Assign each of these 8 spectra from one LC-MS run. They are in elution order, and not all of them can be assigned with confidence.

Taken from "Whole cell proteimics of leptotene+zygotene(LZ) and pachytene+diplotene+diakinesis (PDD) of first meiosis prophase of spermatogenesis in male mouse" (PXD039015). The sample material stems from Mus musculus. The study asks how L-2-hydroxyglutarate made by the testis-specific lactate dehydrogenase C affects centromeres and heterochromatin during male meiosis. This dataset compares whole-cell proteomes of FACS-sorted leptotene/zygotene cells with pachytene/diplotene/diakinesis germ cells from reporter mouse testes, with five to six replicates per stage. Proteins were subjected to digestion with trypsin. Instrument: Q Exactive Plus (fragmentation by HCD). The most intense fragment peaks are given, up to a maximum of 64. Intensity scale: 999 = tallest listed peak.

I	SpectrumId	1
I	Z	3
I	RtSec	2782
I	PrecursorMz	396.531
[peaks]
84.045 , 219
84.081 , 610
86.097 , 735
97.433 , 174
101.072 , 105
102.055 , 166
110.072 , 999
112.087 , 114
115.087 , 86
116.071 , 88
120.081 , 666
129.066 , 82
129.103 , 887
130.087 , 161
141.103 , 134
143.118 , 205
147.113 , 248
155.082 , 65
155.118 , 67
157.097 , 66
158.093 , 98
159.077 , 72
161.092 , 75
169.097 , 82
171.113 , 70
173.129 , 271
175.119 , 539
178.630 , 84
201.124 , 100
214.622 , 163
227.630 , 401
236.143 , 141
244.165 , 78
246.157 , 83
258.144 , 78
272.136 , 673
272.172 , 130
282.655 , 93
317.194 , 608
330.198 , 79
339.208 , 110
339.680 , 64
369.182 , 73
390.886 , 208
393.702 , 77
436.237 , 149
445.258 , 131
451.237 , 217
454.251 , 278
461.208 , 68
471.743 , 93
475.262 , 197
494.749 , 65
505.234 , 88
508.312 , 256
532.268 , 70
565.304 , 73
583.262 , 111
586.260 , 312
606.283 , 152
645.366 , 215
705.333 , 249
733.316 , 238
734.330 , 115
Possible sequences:
1. RDEAGGFHAAR at M+1 | 99%
Explained intensity: 39%
Backbone bonds with an ion: 7 of 10
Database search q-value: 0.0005
Stretches of unproven order: R1-D2, A4-G6
Identified fragments: 175.119 -> y1, 246.157 -> y2, 317.194 -> y3, 454.251 -> y4, 227.630 -> y4^2, 393.702 -> y8^2, 272.136 -> b2, 586.260 -> b6, 158.093 -> y1-17, 84.045 -> imm(E-18), 102.055 -> imm(E), 110.072 -> imm(H), 112.087 -> imm(R-17), 120.081 -> imm(F)

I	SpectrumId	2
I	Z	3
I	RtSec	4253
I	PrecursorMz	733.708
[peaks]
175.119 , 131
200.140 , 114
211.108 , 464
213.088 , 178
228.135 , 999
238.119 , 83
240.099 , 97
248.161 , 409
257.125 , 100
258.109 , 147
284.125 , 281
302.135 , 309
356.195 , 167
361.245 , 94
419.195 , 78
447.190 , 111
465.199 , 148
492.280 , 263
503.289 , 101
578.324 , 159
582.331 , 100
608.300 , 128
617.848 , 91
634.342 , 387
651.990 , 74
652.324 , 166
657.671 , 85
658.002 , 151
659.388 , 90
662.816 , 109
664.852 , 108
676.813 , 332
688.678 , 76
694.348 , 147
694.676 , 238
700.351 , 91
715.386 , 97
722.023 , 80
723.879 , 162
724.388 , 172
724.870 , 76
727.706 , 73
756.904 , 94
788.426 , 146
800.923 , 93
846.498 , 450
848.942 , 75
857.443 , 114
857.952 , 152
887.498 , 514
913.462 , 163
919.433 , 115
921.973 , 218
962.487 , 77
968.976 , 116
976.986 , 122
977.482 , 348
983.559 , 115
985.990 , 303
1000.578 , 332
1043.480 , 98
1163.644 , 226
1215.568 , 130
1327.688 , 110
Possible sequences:
1. VQQENSGKGDTAHIVGSELTK at M+1 | 99%
Explained intensity: 56%
Backbone bonds with an ion: 12 of 20
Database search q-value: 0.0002
Protein match: Ubiquitin carboxyl-terminal hydrolase 26 (Usp26, Q99MX1)
Location: 616-636
Stretches of unproven order: N5-S6, G7-K8, G9-D10, T11-A12, I14-V15, G16-E18, T20-K21
Identified fragments: 248.161 -> y2, 361.245 -> y3, 634.342 -> y6, 846.498 -> y8, 983.559 -> y9, 492.280 -> y9^2, 578.324 -> y11^2, 1327.688 -> y13, 756.904 -> y15^2, 857.443 -> y17^2, 921.973 -> y18^2, 985.990 -> y19^2, 700.351 -> y20^3, 228.135 -> b2, 356.195 -> b3, 1043.480 -> b10, 1215.568 -> b12, 676.813 -> b13^2, 919.433 -> b18^2, 848.942 -> y17-17^2, 913.462 -> y18-17^2, 976.986 -> y19-18^2, 977.482 -> y19-17^2, 211.108 -> b2-17, 200.140 -> a2, 727.706 -> parent-17^3, 240.099 -> int(QE-18), 257.125 -> int(QQ), 258.109 -> int(QE), 857.952 -> y17^2 iso1

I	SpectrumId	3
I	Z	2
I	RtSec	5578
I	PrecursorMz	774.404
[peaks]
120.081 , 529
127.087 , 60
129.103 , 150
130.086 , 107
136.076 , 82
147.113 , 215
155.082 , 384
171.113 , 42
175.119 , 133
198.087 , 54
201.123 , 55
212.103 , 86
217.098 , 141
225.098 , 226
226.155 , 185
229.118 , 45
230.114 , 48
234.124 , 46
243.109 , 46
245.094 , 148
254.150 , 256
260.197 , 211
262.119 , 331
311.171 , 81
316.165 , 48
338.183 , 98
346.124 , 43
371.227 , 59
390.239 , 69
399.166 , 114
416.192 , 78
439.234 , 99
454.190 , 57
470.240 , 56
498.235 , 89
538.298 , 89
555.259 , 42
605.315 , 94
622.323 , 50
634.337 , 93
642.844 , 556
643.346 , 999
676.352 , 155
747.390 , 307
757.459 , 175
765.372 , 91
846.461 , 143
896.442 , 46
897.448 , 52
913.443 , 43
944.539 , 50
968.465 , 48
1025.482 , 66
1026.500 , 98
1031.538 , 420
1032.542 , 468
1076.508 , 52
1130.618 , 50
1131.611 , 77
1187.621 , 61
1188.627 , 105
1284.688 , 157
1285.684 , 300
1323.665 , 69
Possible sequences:
1. FNPGVGQVAATDEIK at M+2 | 99%
Explained intensity: 75%
Backbone bonds with an ion: 10 of 14
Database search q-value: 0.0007
Protein match: E3 ubiquitin-protein ligase UBR2 (Ubr2, Q6WKZ8)
Location: 765-779
Stretches of unproven order: F1-N2, G6-Q7, T11-E13
Identified fragments: 147.113 -> y1, 260.197 -> y2, 605.315 -> y5, 676.352 -> y6, 747.390 -> y7, 846.461 -> y8, 1031.538 -> y10, 1187.621 -> y12, 1284.688 -> y13, 642.844 -> y13^2, 262.119 -> b2, 416.192 -> b4, 129.103 -> y1-18, 130.086 -> y1-17, 371.227 -> y3-18, 634.337 -> y13-17^2, 245.094 -> b2-17, 399.166 -> b4-17, 498.235 -> b5-17, 555.259 -> b6-17, 234.124 -> a2, 127.087 -> int(PG-28), 155.082 -> int(PG), 171.113 -> int(VA), 212.103 -> int(NP), 254.150 -> int(PGV), 311.171 -> int(PGVG), 346.124 -> int(TDE), 439.234 -> int(PGVGQ), 538.298 -> int(PGVGQV), 120.081 -> imm(F), 643.346 -> y13^2 iso1, 1032.542 -> y10 iso1, 1188.627 -> y12 iso1, 1285.684 -> y13 iso1

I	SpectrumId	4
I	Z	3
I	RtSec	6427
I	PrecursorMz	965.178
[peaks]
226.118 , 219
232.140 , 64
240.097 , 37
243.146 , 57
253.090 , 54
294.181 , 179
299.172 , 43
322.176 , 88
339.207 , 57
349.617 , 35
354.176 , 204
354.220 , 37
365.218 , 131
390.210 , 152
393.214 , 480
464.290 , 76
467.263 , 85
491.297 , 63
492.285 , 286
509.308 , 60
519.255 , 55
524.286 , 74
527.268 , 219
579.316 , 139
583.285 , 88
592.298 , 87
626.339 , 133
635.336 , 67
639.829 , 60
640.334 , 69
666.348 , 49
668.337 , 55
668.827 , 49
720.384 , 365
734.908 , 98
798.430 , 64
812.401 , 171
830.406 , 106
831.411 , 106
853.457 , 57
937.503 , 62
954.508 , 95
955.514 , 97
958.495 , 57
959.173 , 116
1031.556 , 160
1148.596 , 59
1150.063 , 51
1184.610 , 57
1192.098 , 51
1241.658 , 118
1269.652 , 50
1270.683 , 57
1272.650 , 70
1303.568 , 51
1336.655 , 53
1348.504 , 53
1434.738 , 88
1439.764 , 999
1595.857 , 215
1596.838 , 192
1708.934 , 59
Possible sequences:
1. QPIAVSSM(ox)PQQIGVPTSSLTQVVHSAGR at M+2 | 99%
Explained intensity: 73%
Backbone bonds with an ion: 15 of 27
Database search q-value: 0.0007
Protein match: Serine/threonine-protein kinase WNK1 (Wnk1, P83741)
Location: 1224-1251
Stretches of unproven order: Q1-P2, A4-V5, S7-M8, P9-Q11, G13-V14, P15-T16, S17-L19, Q21-V22, S25-A26, G27-R28
Identified fragments: 232.140 -> y2, 390.210 -> y4, 527.268 -> y5, 626.339 -> y6, 853.457 -> y8, 954.508 -> y9, 1241.658 -> y12, 1439.764 -> y14, 720.384 -> y14^2, 1595.857 -> y16, 798.430 -> y16^2, 1708.934 -> y17, 1031.556 -> y20^2, 1148.596 -> y22^2, 1192.098 -> y23^2, 226.118 -> b2, 339.207 -> b3, 509.308 -> b5, 830.406 -> b8, 322.176 -> b3-17, 393.214 -> b4-17, 491.297 -> b5-18, 492.285 -> b5-17, 579.316 -> b6-17, 666.348 -> b7-17, 812.401 -> b8-18, 1336.655 -> b13-17, 1434.738 -> b14-18, 958.495 -> parent-18^3, 299.172 -> int(QIG), 354.176 -> int(PQQ), 467.263 -> int(PQQI), 524.286 -> int(PQQIG), 831.411 -> b8 iso1, 955.514 -> y9 iso1

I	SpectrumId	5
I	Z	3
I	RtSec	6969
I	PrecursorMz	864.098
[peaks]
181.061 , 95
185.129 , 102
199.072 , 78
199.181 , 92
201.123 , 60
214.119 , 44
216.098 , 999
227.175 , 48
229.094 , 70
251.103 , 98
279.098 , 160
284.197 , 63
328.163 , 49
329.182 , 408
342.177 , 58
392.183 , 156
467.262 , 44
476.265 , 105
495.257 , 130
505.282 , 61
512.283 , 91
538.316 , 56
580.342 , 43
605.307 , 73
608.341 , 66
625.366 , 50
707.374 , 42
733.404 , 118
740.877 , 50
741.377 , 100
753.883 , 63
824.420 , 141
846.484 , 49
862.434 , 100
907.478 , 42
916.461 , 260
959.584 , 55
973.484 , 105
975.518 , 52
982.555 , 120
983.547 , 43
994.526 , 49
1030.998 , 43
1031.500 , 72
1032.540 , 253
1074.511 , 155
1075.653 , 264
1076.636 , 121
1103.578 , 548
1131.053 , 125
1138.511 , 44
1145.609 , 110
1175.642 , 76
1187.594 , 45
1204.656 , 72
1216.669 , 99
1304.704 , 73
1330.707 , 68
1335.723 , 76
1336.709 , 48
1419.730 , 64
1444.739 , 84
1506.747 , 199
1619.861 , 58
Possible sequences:
1. SQILSDNPDISDETDIIKEGMIR at M+1 | 99%
Explained intensity: 46%
Backbone bonds with an ion: 15 of 22
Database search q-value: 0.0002
Protein match: WD repeat and HMG-box DNA-binding protein 1 (Wdhd1, P59328)
Location: 1020-1042
Stretches of unproven order: S1-Q2, P8-I10, T14-D15, G20-R23
Identified fragments: 476.265 -> y4, 605.307 -> y5, 733.404 -> y6, 846.484 -> y7, 959.584 -> y8, 1175.642 -> y10, 1304.704 -> y11, 1419.730 -> y12, 1506.747 -> y13, 753.883 -> y13^2, 916.461 -> y16^2, 973.484 -> y17^2, 1030.998 -> y18^2, 1074.511 -> y19^2, 1131.053 -> y20^2, 1187.594 -> y21^2, 216.098 -> b2, 329.182 -> b3, 199.072 -> b2-17, 199.181 -> int(IL-28), 201.123 -> int(LS), 227.175 -> int(IL), 1031.500 -> y18^2 iso1

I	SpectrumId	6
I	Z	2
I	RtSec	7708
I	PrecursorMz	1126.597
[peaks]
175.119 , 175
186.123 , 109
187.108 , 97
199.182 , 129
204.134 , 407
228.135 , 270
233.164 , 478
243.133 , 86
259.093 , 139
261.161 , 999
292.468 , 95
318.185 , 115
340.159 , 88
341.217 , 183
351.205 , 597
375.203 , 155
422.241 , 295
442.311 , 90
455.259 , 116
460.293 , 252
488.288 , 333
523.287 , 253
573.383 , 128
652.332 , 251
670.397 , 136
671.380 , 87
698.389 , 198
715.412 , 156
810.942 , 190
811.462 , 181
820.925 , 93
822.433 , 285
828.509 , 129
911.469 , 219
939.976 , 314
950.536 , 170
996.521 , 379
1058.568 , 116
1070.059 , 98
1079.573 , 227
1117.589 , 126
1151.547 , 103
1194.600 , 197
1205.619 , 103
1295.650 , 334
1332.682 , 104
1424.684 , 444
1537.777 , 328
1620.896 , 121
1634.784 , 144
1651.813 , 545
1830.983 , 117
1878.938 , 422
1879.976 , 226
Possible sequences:
1. LFIGGLNTETN(deam)EKALEAVFGK | 70%
2. something else | 30%
Identified fragments: 204.134 -> y2, 351.205 -> y3, 1537.777 -> y14, 1651.813 -> y15, 911.469 -> y17^2, 1878.938 -> y18, 939.976 -> y18^2, 996.521 -> y19^2, 1070.059 -> y20^2, 261.161 -> b2, 488.288 -> b5, 715.412 -> b7, 186.123 -> y2-18, 187.108 -> y2-17, 1634.784 -> y15-17, 698.389 -> b7-17, 233.164 -> a2, 460.293 -> a5, 1117.589 -> parent-18^2, 228.135 -> int(LN), 243.133 -> int(LE), 341.217 -> int(IGGL), 375.203 -> int(FIGG)

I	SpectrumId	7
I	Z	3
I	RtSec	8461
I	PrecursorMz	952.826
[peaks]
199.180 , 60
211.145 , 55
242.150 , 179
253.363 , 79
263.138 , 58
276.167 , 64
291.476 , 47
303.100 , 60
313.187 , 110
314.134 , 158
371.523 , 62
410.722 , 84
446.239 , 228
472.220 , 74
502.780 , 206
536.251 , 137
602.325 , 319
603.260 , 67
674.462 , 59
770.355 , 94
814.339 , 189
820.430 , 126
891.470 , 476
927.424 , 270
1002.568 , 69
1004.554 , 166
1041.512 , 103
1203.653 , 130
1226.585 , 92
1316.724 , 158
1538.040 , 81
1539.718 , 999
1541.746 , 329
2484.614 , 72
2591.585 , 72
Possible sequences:
1. IPPANGQAAAIQALPTDWLIYDEMTR at M+1 | 85%
2. something else | 15%
Explained intensity: 62%
Backbone bonds with an ion: 11 of 25
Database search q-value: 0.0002
Protein match: 3'-5' RNA helicase YTHDC2 (Ythdc2, B2RR83)
Location: 1032-1057
Stretches of unproven order: I1-P2, P3-A9, Q12-A13, P15-D17, W18-L19, Y21-D22, E23-M24, T25-R26
Identified fragments: 276.167 -> y2, 536.251 -> y4, 814.339 -> y6, 927.424 -> y7, 1226.585 -> y9, 1539.718 -> y12, 770.355 -> y12^2, 211.145 -> b2, 820.430 -> b9, 891.470 -> b10, 1004.554 -> b11, 1203.653 -> b13, 1316.724 -> b14, 242.150 -> int(IQ), 313.187 -> int(AIQ), 314.134 -> int(PTD)

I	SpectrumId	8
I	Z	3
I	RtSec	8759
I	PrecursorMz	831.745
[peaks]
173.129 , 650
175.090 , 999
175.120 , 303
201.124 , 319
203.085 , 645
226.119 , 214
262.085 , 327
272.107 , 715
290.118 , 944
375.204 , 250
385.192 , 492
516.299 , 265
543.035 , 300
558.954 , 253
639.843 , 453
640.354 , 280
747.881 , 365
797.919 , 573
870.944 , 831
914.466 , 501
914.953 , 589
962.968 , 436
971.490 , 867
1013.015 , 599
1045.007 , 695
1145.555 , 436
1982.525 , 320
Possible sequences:
1. AMSIM(ox)NSFVTDIFERIASEASR at M+2 | 90%
Explained intensity: 70%
Backbone bonds with an ion: 9 of 21
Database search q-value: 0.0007
Protein match: Histone H2B type 1-A (H2bc1, P70696)
Location: 60-81
Stretches of unproven order: A1-M2, F8-V9, T10-D11, I12-S21
Identified fragments: 175.120 -> y1, 639.843 -> y11^2, 747.881 -> y13^2, 870.944 -> y15^2, 914.466 -> y16^2, 971.490 -> y17^2, 1045.007 -> y18^2, 203.085 -> b2, 290.118 -> b3, 272.107 -> b3-18, 385.192 -> b4-18, 962.968 -> b17-18^2, 175.090 -> a2, 173.129 -> int(SI-28), 201.124 -> int(SI), 262.085 -> int(M(ox)N)